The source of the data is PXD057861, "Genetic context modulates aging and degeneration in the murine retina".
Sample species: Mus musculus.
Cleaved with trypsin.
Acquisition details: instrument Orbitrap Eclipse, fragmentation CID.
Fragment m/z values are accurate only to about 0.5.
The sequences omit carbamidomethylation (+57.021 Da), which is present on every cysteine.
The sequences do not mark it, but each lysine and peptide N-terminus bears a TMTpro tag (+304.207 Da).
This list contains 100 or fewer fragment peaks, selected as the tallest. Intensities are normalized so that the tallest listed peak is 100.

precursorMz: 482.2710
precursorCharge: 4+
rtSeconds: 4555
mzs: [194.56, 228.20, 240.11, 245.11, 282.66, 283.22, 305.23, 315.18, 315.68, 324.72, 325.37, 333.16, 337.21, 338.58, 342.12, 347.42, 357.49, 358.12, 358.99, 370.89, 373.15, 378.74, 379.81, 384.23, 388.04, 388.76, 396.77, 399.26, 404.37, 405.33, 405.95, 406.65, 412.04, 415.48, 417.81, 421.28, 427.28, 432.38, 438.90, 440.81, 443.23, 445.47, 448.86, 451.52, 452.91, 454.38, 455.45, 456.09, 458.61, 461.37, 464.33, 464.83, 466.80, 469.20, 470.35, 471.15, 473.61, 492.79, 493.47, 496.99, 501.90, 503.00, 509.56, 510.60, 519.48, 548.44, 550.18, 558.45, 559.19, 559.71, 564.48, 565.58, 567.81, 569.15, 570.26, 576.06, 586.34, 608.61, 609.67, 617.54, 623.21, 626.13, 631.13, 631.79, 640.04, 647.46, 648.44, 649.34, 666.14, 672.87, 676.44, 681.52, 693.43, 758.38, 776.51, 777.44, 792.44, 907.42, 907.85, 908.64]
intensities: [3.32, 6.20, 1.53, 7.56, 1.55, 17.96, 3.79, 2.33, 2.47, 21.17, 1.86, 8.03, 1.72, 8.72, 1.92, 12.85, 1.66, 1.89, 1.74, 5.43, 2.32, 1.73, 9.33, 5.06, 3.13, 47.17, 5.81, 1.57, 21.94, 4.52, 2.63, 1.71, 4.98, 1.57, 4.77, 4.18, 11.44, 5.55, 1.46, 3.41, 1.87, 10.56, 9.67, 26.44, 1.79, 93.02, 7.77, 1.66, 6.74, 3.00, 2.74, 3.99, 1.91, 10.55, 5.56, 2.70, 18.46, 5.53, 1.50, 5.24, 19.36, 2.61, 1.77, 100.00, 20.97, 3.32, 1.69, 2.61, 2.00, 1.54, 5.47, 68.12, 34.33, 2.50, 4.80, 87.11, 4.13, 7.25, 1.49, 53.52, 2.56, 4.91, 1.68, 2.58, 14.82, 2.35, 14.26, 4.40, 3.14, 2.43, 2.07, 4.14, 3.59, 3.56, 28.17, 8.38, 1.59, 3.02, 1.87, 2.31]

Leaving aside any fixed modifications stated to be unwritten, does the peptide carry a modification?
Modifications to report: none.

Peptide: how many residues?
Residues: 11.

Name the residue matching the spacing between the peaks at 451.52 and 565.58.
The gap is 114.06, which matches asparagine (N), residue mass 114.04.

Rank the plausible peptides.
VDEQMLNVQNK
Match probability: 0.99
Close rivals: none

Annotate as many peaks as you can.
y1 at 451.52, y2 at 565.58, y2 2+ at 283.22, y3 2+ at 347.42, y6 2+ at 510.60, y7 2+ at 576.06, y8 2+ at 640.04, b1 at 404.37, b2 at 519.48, b3 at 648.44, b4 at 776.51, b7 2+ at 567.81, b8 2+ at 617.54, b9 2+ at 681.52, y2-NH3 at 548.44, b5-H2O 2+ or y5-NH3 2+ at 445.47, b6-H2O 2+ or y6-NH3 2+ at 501.90, b1 iso1 at 405.33, b3 iso1 at 649.34, b4 iso1 at 777.44

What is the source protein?
Tubulin beta-4B chain (Tubb4b, P68372), residues 326 to 336 (shared; other genes: 3).

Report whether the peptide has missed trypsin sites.
No.